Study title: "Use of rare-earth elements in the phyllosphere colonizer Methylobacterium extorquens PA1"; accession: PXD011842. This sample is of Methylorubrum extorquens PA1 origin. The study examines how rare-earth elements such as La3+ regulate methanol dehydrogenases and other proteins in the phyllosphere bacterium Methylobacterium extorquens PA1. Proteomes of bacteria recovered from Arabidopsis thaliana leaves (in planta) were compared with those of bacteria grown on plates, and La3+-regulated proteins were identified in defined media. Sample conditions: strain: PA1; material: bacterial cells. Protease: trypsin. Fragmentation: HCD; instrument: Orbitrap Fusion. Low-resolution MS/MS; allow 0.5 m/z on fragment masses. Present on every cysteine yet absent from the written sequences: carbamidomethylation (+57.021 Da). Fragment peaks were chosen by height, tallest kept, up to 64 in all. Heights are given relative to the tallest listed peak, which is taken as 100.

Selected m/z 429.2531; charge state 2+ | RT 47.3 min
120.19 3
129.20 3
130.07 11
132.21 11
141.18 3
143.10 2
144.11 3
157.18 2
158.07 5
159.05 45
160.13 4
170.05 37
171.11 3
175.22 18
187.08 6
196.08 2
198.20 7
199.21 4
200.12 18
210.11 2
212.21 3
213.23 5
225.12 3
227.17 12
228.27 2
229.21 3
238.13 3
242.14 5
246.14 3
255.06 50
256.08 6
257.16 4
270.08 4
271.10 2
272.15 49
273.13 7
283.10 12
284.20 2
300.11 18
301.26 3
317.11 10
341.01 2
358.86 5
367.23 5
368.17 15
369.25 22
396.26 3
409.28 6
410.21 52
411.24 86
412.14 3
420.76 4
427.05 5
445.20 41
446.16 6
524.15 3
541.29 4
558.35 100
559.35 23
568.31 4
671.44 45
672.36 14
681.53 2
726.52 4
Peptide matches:
1. WLIQAAR (0.99)
Modified residues: none; Molecular formula: C40H64N12O9; Monoisotopic mass: 856.4919 Da; Precursor mass error: -0.3 ppm; Matched intensity: 40%; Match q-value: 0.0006; From protein: Small ribosomal subunit protein uS7 (rpsG, A9W4P7); Residues: 103-109; Taxon: Methylorubrum extorquens; Precursor neutral mass: 856.492 Da; Residues the ladder does not order: none
Labelled peaks:
120.19 3 unassigned
129.20 3 unassigned
130.07 11 unassigned
132.21 11 unassigned
141.18 3 unassigned
143.10 2 unassigned
144.11 3 unassigned
157.18 2 unassigned
158.07 5 y1-NH3
159.05 45 unassigned
160.13 4 unassigned
170.05 37 unassigned
171.11 3 unassigned
175.22 18 y1
187.08 6 unassigned
196.08 2 unassigned
198.20 7 unassigned
199.21 4 unassigned
200.12 18 unassigned
210.11 2 unassigned
212.21 3 unassigned
213.23 5 unassigned
225.12 3 unassigned
227.17 12 unassigned
228.27 2 unassigned
229.21 3 unassigned
238.13 3 unassigned
242.14 5 unassigned
246.14 3 y2
255.06 50 unassigned
256.08 6 unassigned
257.16 4 unassigned
270.08 4 unassigned
271.10 2 unassigned
272.15 49 a2
273.13 7 unassigned
283.10 12 b2-NH3
284.20 2 unassigned
300.11 18 b2
301.26 3 unassigned
317.11 10 y3
341.01 2 unassigned
358.86 5 unassigned
367.23 5 unassigned
368.17 15 unassigned
369.25 22 unassigned
396.26 3 unassigned
409.28 6 unassigned
410.21 52 unassigned
411.24 86 unassigned
412.14 3 unassigned
420.76 4 unassigned
427.05 5 unassigned
445.20 41 y4
446.16 6 y4 M+1
524.15 3 unassigned
541.29 4 unassigned
558.35 100 y5
559.35 23 y5 M+1
568.31 4 unassigned
671.44 45 y6
672.36 14 y6 M+1
681.53 2 unassigned
726.52 4 unassigned